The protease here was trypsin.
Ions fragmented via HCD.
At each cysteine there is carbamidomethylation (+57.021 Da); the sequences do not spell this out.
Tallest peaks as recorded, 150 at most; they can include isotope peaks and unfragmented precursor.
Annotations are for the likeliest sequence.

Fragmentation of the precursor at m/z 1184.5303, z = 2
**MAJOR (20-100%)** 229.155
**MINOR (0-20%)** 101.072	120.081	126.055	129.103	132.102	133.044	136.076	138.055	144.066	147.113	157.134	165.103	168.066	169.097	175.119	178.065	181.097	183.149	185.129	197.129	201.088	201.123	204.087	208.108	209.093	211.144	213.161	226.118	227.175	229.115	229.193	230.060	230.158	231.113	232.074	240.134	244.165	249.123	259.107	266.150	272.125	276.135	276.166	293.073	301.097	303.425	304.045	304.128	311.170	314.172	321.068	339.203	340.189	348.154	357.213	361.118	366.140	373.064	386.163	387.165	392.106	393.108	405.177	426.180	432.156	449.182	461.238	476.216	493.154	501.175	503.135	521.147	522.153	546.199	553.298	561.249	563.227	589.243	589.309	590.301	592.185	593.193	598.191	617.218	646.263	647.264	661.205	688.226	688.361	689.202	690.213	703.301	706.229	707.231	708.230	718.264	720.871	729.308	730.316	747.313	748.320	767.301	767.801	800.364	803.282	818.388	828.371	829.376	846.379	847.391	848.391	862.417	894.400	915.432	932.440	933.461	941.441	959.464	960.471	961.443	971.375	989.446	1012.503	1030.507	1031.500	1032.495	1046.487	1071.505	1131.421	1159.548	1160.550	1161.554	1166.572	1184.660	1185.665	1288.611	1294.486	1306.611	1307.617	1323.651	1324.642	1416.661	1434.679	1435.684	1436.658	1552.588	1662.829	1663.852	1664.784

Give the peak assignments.
132.102	y1
229.155	y2
357.213	y3
1662.829	y15
321.068	b2
392.106	b3
521.147	b4
592.185	b5
706.229	b6
803.282	b7
971.375	b9
211.144	y2-H2O
339.203	y3-H2O
340.189	y3-NH3
503.135	b4-H2O
688.226	b6-H2O
689.202	b6-NH3
133.044	a1
293.073	a2
493.154	a4
157.134	internal LA-CO
169.097	internal PA
185.129	internal LA
201.088	internal AE
201.123	internal TV
213.161	internal VL
226.118	internal QP
232.074	internal CA
266.150	internal PPA
272.125	internal AEA
276.135	internal FQ
314.172	internal LAE
348.154	internal AEF
361.118	internal CAE
387.165	internal EFQ-H2O
405.177	internal EFQ
426.180	internal PPAC
432.156	internal CAEA
461.238	internal LAEF
476.216	internal AEFQ
589.243	internal PPACY
646.263	internal PPACYG
101.072	Q immonium
120.081	F immonium
136.076	Y immonium
230.158	y2 isotope
393.108	b3 isotope
522.153	b4 isotope
593.193	b5 isotope
647.264	internal PPACYG isotope
707.231	b6 isotope
708.230	b6 2nd isotope

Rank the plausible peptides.
1) CCAEANPPACYGTVLAEFQPL (prob. 99%)

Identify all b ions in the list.
b2, b3, b4, b5, b6, b7 and b9.

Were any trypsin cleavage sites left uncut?
There are none.

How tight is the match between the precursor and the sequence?
Computed m/z 1184.5240, giving +5.3 ppm error.

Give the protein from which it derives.
Albumin (Alb, P07724, Mus musculus), residues 384 to 404.